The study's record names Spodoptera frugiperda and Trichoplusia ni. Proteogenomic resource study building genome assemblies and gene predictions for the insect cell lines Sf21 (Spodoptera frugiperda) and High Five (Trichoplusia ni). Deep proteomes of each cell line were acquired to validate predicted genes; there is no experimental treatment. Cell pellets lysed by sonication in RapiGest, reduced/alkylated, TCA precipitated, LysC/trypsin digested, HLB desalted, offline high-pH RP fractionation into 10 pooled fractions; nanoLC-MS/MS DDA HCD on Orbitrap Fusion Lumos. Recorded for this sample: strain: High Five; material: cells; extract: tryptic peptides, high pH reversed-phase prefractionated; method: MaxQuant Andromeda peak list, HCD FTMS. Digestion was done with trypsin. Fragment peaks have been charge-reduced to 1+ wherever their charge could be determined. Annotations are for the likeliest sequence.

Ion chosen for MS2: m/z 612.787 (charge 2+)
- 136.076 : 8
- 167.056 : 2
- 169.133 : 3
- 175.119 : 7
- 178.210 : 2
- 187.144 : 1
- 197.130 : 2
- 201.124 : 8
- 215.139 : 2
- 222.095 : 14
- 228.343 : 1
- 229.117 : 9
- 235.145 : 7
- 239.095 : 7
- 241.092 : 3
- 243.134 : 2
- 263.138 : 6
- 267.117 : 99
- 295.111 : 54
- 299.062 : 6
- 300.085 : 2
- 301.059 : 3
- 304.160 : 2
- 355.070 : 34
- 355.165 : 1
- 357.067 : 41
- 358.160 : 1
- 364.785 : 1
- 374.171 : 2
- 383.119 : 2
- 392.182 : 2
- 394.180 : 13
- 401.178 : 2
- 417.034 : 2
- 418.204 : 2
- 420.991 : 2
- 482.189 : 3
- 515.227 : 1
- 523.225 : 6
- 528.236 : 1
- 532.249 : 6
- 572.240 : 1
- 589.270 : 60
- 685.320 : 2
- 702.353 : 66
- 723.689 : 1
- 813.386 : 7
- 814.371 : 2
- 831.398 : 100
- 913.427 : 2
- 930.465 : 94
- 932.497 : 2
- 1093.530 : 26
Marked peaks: 175.119 y1 +R; 304.160 y2 +E; 418.204 y3 +N; 532.249 y4 +N; 589.270 y5 +G; 702.353 y6 +L; 831.398 y7 +E; 930.465 y8 +V; 1093.530 y9 +Y; 295.111 b2 +MY; 394.180 b3 +V; 523.225 b4 +E; 401.178 y3-NH3; 515.227 y4-NH3; 572.240 y5-NH3; 813.386 y7-H2O; 814.371 y7-NH3; 267.117 a2; 201.124 int(VE-CO); 215.139 int(EL-CO); 229.117 int(VE); 235.145 int(YV-CO); 243.134 int(EL); 263.138 int(YV); 374.171 int(YVE-H2O); 392.182 int(YVE); 136.076 Y immonium
Best match: MYVELGNNER
ID confidence: 0.99
Mods: none; Explained intensity: 81%; Backbone bonds with an ion: 9 of 9; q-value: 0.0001; Protein: Ubiquitin conjugation factor E4 A (LOC113498635, A0A7E5W1M8); Protein's organism: Trichoplusia ni; Residues the ladder does not order: none